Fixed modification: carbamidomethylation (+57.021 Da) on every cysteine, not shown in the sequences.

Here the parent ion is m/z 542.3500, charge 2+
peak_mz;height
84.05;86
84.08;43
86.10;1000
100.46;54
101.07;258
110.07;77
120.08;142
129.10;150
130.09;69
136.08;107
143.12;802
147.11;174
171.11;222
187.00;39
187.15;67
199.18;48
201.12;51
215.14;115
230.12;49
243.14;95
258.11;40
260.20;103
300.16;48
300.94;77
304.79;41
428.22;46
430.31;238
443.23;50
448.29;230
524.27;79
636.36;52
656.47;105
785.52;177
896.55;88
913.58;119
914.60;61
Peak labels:
147.11	y1 +K
260.20	y2 +I
430.31	y4 +GL
656.47	y6 +LI
785.52	y7 +E
913.58	y8 +Q
171.11	b2 +GI
428.22	b4 +QE
129.10	y1-18
130.09	y1-17
896.55	y8-17
448.29	y8-18^2
524.27	b5-17
143.12	a2
215.14	int. EL-28
243.14	int. EL
84.05	imm. E-18
84.08	imm. K-17
86.10	imm. L/I
101.07	imm. Q
Interpretation: GIQELIGLIK [confident, 99%]
Molecular formula: C50H90N12O14
Precursor error: +14.3 ppm
Share of listed intensity explained: 81%
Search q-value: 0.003
From protein: Replication factor C subunit 1 (RFC1, P35251)
Position in protein: 733-742
Taxon: Homo sapiens
Measured neutral mass: 1082.685 Da
Peptide ends: one end was not made by the enzyme
Order not shown by the fragments: G1-I2, G7-L8

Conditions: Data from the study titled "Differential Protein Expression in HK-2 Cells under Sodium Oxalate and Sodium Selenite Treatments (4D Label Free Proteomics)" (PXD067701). Origin (species): Homo sapiens. Digest: trypsin. Fragmentation: HCD; instrument: Q Exactive.